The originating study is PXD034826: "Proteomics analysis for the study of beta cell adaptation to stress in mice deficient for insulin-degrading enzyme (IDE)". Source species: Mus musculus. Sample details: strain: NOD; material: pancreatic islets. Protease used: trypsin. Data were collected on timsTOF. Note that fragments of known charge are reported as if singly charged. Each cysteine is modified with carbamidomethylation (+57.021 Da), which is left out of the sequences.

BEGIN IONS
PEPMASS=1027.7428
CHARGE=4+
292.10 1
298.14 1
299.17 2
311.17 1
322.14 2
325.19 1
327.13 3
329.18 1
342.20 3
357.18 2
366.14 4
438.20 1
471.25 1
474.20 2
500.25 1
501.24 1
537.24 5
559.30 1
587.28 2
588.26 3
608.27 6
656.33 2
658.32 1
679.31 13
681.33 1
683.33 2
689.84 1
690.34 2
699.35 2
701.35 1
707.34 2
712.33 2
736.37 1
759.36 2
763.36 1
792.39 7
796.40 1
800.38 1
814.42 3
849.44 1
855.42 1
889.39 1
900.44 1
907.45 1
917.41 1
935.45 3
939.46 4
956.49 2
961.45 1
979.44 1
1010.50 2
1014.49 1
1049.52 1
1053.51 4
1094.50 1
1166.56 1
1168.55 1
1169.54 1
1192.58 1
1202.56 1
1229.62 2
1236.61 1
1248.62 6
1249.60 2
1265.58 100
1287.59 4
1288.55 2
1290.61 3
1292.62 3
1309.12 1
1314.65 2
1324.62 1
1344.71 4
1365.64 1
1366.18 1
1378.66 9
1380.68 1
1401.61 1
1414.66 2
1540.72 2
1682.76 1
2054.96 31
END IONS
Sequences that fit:
#1 AYSGSQIDILIDQGKDDEFLSNGQLLPDNFIAACTEK with a sodium ion in place of a proton (+21.982 Da); the site is not settled (prob. 0.40)
Neutral mass: 4106.942 Da
Annotated peaks: 1265.58 y11 | 679.31 y6 | 1378.66 y12 | 792.39 y7 | 608.27 y5 | 537.24 y4 | 1053.51 y9 | 939.46 y8 | 342.20 int. IDI | 327.13 int. PDN | 935.45 b9 | 322.14 b3 | 587.28 int. PDNFI | 357.18 int. QID | 707.34 b7 | 299.17 int. GQL | 474.20 int. PDNF | 689.84 y12²⁺ | 1309.12 b24²⁺ | 658.32 int. PDNFIA | 1168.55 y10 | 311.17 int. SQI-H2O | 681.33 y12-NH3²⁺ | 1365.64 b25²⁺ | 329.18 int. SQI | 1202.56 y21²⁺